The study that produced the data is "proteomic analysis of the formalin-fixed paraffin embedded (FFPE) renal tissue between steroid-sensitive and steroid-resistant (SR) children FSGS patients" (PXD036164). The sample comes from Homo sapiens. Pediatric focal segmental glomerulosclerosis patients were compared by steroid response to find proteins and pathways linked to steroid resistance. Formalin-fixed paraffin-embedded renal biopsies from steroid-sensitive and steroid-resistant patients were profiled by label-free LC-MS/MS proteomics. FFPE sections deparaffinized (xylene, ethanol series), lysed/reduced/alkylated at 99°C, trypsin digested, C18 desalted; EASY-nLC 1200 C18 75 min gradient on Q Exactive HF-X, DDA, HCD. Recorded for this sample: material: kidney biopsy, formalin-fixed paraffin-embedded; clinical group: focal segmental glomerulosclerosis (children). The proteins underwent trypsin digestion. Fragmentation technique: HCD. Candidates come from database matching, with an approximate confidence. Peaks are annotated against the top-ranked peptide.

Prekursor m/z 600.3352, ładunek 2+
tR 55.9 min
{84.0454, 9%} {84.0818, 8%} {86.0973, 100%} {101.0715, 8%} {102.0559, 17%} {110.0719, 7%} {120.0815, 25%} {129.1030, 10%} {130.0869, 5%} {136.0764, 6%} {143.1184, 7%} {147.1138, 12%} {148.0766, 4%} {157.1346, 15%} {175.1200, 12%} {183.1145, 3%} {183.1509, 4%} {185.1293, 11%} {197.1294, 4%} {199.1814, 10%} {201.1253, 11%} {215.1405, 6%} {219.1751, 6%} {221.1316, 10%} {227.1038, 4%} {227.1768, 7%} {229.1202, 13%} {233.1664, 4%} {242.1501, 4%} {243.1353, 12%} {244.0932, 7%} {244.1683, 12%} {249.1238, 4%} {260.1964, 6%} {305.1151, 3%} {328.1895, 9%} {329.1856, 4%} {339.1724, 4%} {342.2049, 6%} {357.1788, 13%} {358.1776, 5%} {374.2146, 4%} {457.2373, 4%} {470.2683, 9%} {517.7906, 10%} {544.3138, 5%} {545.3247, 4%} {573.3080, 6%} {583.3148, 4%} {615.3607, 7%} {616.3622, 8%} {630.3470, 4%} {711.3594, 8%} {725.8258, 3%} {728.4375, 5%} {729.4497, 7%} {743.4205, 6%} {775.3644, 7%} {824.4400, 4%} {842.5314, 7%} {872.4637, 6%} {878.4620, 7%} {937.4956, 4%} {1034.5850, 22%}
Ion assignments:
* 84.0454 = E-H2O immonium
* 84.0818 = K-NH3 immonium
* 86.0973 = L/I immonium
* 102.0559 = E immonium
* 129.1030 = y(1)-H2O
* 130.0869 = y(1)-NH3
* 147.1138 = y(1)
* 201.1253 = a(2)
* 229.1202 = b(2)
* 244.1683 = y(2)
* 328.1895 = b(3)
* 342.2049 = internal LVE
* 457.2373 = b(4)
* 630.3470 = y(6)
* 743.4205 = y(7)
* 872.4637 = y(8)
Top hit: [Formyl]-SLVEIADTVPK (prob. 85%) or anything else (prob. 15%)
Molecular formula: C53H90N12O19
Precursor mass error: +9.4 ppm
Explained intensity: 40%
Cleavages seen: 6 of 10
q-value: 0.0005
Residues the ladder does not order: S1-L2, A6-V9